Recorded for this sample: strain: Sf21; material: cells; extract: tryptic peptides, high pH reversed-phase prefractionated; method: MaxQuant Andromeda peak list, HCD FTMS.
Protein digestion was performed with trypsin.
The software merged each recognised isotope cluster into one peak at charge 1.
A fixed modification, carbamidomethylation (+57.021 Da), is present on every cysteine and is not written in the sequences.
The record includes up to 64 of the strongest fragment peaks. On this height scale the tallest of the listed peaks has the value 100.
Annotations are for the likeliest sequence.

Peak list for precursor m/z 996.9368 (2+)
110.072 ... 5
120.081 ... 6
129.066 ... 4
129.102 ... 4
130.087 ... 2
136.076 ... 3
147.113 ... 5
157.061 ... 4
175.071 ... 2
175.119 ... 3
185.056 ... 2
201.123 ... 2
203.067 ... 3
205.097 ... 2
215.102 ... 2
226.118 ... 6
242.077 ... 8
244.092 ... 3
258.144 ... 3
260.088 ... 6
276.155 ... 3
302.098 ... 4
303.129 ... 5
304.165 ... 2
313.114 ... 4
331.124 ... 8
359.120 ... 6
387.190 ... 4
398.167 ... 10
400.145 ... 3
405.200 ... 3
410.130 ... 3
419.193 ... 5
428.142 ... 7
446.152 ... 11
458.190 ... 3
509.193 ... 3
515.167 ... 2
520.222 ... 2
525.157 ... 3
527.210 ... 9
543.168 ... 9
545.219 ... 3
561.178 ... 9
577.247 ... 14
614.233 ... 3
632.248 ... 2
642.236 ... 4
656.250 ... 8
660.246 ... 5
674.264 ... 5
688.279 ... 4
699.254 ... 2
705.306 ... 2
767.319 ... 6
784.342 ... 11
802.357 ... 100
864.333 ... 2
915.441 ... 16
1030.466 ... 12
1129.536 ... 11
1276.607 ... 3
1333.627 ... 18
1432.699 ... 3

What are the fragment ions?
147.113 y1+; 276.155 y2+; 405.200 y3+; 520.222 y4+; 577.247 y5+; 705.306 y6+; 802.357 y7+; 915.441 y8+; 1030.466 y9+; 1129.536 y10+; 1276.607 y11+; 1333.627 y12+; 1432.699 y13+; 203.067 b2+; 260.088 b3+; 331.124 b4+; 446.152 b5+; 561.178 b6+; 660.246 b7+; 864.333 b9+; 129.102 y1-H2O+; 130.087 y1-NH3+; 258.144 y2-H2O+; 387.190 y3-H2O+; 688.279 y6-NH3+; 784.342 y7-H2O+; 185.056 b2-H2O+; 242.077 b3-H2O+; 313.114 b4-H2O+; 428.142 b5-H2O+; 543.168 b6-H2O+; 642.236 b7-H2O+; 699.254 b8-H2O+; 175.071 a2+; 303.129 a4+; 632.248 a7+; 129.066 int. GA; 205.097 int. GF; 215.102 int. DV; 226.118 int. PQ; 244.092 int. GAD; 302.098 int. ADD; 304.165 int. VGF; 359.120 int. GADD; 398.167 int. PQGD; 419.193 int. DVGF; 527.210 int. PQGDE; 656.250 int. PQGDEE; 120.081 imm. F

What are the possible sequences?
N(deam)SGADDVGFVDIPQGDEEK
Certainty: very high, 99%
Other candidates: none in contention

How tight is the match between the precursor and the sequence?
The m/z calculates to 996.9371, so the error is -0.3 ppm.

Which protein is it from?
Procathepsin L (LOC118276442, A0A2H1VVV9, Spodoptera frugiperda), residues 230 to 248 (not unique: other genes encoding it, 1).

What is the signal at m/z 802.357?
Peak at m/z 802.357, assigned y7+: the last 7 residues (PQGDEEK), charge 1+.

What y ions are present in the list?
y1, y2, y3, y4, y5, y6, y7, y8, y9, y10, y11, y12 and y13.